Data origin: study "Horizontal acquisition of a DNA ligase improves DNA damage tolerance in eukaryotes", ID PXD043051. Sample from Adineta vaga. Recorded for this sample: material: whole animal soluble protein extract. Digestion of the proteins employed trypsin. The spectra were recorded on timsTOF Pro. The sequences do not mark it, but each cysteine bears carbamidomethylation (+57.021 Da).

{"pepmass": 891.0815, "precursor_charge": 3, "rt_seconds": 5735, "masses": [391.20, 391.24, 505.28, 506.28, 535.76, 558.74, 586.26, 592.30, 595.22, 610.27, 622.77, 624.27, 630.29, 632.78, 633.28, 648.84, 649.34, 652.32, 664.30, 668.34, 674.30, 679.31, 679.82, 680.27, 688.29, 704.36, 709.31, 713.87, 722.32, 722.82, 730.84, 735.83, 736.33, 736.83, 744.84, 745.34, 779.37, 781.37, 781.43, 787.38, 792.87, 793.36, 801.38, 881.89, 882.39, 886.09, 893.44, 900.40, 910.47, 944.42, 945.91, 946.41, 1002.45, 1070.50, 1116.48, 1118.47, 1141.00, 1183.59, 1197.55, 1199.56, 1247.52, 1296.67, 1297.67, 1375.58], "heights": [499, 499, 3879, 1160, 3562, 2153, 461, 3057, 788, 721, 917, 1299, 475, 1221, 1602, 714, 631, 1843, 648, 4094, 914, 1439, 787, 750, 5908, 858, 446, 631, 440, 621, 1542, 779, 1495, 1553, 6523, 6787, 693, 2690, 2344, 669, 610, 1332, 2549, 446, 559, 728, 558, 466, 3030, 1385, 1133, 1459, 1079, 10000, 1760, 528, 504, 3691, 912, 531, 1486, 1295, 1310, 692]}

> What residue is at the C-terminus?
Residue: lysine (K).

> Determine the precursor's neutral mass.
2670.223 Da, i.e. (m/z − 1.00728) × 3.

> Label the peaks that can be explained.
mz,ion
391.20,internal IYN
391.24,y3
505.28,y4
535.76,y8++
558.74,b10++
592.30,y9++
624.27,b11++
648.84,y10++
652.32,b6
668.34,y5
688.29,b12++
704.36,y11-NH3++
735.83,b13-H2O++
736.33,b13-NH3++
736.83,b13-NH3++ iso1
744.84,b13++
745.34,b13++ iso1
781.37,b7
781.43,y6
792.87,b14-NH3++
801.38,b14++
893.44,y7-NH3
910.47,y7
944.42,b8
945.91,b16++
946.41,b16++ iso1
1002.45,b17++
1070.50,y8
1116.48,b10
1141.00,b19++
1183.59,y9
1197.55,b20++
1247.52,b11
1296.67,y10
1297.67,y10 iso1
1375.58,b12

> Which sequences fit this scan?
MVHNGIEYGDMQLICEIYNIMK
Reliability: near certain

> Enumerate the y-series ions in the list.
y3, y4, y5, y6, y7, y8, y9 and y10.

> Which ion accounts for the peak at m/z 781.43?
The ion y6 accounts for m/z 781.43: the last 6 residues (IYNIMK), charge 1+.